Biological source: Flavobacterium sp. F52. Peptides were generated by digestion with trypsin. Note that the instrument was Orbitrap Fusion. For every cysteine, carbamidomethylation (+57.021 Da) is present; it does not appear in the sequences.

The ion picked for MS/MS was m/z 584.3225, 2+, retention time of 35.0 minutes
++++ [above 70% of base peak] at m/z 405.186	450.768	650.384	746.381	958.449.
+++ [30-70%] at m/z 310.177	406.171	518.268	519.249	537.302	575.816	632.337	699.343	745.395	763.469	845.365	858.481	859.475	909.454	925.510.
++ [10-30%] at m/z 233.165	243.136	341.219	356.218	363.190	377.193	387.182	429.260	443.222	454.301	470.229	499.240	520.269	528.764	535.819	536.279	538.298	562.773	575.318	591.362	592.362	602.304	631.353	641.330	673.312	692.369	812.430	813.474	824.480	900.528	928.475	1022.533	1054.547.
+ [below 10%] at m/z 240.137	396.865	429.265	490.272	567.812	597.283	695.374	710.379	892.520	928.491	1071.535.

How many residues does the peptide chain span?
The peptide is 9 residues long.

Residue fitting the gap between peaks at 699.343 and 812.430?
The match is leucine or isoleucine (L/I): gap 113.087, residue mass 113.084.

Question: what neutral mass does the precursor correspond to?
1166.630 Da, found by subtracting 1.00728 from the m/z and multiplying the difference by 2.

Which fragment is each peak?
536.279 (y(4)); 699.343 (y(5) +Y); 812.430 (y(6) +I); 925.510 (y(7) +L); 1054.547 (y(8) +E); 243.136 (b(2) +IE); 356.218 (b(3) +L); 518.268 (y(4)-18); 519.249 (y(4)-17); 575.318 (prec-18^2); 575.816 (prec-17^2)

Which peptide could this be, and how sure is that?
IELIYNQFK (0.98)

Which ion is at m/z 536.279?
The peak at m/z 536.279 is y(4): the last 4 residues (NQFK), charge 1+.